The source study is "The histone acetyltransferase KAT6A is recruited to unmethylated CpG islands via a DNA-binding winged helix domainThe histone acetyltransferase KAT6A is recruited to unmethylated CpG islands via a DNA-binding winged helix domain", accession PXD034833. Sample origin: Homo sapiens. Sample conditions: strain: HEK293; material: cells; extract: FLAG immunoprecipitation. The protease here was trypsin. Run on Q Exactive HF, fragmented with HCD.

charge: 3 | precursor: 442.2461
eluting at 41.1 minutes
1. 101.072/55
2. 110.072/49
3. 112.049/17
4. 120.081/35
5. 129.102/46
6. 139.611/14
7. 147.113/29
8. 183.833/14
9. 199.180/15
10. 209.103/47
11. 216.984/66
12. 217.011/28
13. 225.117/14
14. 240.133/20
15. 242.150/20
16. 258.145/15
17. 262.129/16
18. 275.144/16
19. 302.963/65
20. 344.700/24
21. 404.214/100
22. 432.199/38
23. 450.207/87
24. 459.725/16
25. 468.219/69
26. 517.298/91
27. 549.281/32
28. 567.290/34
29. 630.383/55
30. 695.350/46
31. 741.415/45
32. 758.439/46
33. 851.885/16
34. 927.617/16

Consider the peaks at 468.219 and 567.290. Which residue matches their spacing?
Gap 99.071: valine (V), residue mass 99.068.

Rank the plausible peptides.
HAASTVQILGAEK 0.99

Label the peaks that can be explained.
101.072 -> immonium Q; 110.072 -> immonium H; 129.102 -> y1-18; 147.113 -> y1; 209.103 -> b2; 242.150 -> int QI; 258.145 -> y2-18; 262.129 -> b3-18; 275.144 -> b6-18^2; 404.214 -> y4; 450.207 -> b5-18; 468.219 -> b5; 517.298 -> y5; 549.281 -> b6-18; 567.290 -> b6; 630.383 -> y6; 695.350 -> b7; 741.415 -> y7-17; 758.439 -> y7

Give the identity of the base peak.
m/z 404.214 is labelled y4, which refers to the last 4 residues (GAEK), charge 1+.

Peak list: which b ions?
b2, b5, b6 and b7.

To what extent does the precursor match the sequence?
The calculated value is m/z 442.2455, and the resulting error is +1.4 ppm.